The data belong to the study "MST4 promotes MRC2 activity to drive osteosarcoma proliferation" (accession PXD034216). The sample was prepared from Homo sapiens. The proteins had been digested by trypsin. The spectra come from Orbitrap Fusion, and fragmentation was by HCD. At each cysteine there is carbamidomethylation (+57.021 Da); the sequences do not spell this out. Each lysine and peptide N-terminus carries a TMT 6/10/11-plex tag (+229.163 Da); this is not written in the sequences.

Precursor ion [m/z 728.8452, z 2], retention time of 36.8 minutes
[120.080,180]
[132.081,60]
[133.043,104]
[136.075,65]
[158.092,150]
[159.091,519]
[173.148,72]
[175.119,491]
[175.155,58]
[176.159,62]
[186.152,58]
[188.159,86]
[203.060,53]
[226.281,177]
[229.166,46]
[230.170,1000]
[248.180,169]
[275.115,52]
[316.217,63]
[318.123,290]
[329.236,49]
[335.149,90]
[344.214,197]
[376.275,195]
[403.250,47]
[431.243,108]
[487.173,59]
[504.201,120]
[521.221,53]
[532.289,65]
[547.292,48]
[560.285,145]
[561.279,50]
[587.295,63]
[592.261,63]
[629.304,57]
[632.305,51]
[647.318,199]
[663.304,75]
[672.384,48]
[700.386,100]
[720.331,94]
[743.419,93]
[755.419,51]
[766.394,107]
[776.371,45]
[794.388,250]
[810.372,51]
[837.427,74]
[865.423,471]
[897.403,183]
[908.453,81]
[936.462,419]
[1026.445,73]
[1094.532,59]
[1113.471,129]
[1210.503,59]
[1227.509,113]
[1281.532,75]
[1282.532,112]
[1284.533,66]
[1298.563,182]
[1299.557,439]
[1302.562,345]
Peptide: NSESFAAWCR (99%)
Calculated mass: 1455.6768 Da
Cleavages seen: 9 of 9
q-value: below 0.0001
Order taken from the database: none
Identified fragments: 230.170: whole tag; 159.091: imm(W); 175.119: y1; 865.423: b6; 936.462: b7; 318.123: y2-NH3; 794.388: b5; 647.318: b4; 344.214: b1; 897.403: y7; 120.080: imm(F); 158.092: y1-NH3; 560.285: b3; 1113.471: y9; 504.201: y3-NH3; 431.243: b2; 766.394: a5; 133.043: imm(C(cam)); 720.331: prec-NH3²⁺; 335.149: y2; 663.304: y5; 837.427: a6; 1026.445: y8; 532.289: a3; 592.261: y4; 316.217: a1; 629.304: b4-H2O; 521.221: y3; 810.372: y6; 403.250: a2; 776.371: b5-H2O